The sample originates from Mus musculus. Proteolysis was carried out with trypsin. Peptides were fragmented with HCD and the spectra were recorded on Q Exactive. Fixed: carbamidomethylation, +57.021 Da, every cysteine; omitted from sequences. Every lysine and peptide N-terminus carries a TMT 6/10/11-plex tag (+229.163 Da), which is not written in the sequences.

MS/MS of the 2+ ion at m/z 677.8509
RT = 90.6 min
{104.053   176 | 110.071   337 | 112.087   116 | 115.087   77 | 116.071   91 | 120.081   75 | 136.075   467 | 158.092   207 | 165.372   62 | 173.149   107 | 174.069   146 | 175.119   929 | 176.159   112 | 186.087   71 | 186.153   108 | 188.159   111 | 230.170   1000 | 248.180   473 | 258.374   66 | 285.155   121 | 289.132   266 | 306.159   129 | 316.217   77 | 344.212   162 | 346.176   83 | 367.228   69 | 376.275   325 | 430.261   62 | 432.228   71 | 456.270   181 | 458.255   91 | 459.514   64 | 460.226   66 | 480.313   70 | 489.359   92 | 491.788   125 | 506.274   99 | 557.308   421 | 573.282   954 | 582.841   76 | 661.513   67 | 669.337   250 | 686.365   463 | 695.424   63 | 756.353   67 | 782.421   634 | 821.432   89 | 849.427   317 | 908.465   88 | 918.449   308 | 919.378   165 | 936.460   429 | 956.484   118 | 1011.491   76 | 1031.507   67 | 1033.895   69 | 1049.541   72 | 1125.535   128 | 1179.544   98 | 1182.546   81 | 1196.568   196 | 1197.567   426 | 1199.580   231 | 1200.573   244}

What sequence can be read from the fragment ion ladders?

In neutral form, the 2+ precursor at m/z 677.8509 has a mass of 1353.687 Da.

y series | from C-terminus | start H2O + H+ (19.018):
y1 175.119: +156.101 = R
y2 306.159: +131.040 = M
y4 506.274: +200.115 = a gap, perhaps L/I + S, or T + V
y5 669.337: +163.063 = Y
y6 782.421: +113.084 = L/I
y8 1011.491: +229.070 = a gap, perhaps D + N
Beyond the last y ion, up to the whole peptide (MH+): 343.20 = N with the terminal +229.16

b ladder, starting at 1.007 for a proton, read from the N-terminus:
b1 344.212: +343.205 = N with the terminal +229.16
b2 458.255: +114.043 = N
b3 573.282: +115.027 = D
b4 686.365: +113.083 = L/I
b5 849.427: +163.062 = Y
b6 936.460: +87.033 = S
b7 1049.541: +113.081 = L/I
Remainder from the last b ion to MH+ minus water: 287.14 = a gap, perhaps M + R, or T + W

Peptide: NNDLYSIMR | calculated mass: 1353.691 Da. The steps do not tell L from I, so the letters chosen there are not shown by the ladders.

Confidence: 0.99
Fragment ions: 230.170 whole tag, 573.282 b3, 175.119 y1, 782.421 y6, 136.075 imm(Y), 686.365 b4, 936.460 b6, 849.427 b5, 918.449 b6-H2O, 289.132 y2-NH3, 669.337 y5, 158.092 y1-NH3, 104.053 imm(M), 344.212 b1, 306.159 y2, 112.087 imm(R-NH3), 506.274 y4, 458.255 b2, 821.432 a5, 908.465 a6, 316.217 a1, 1011.491 y8, 1049.541 b7, 430.261 a2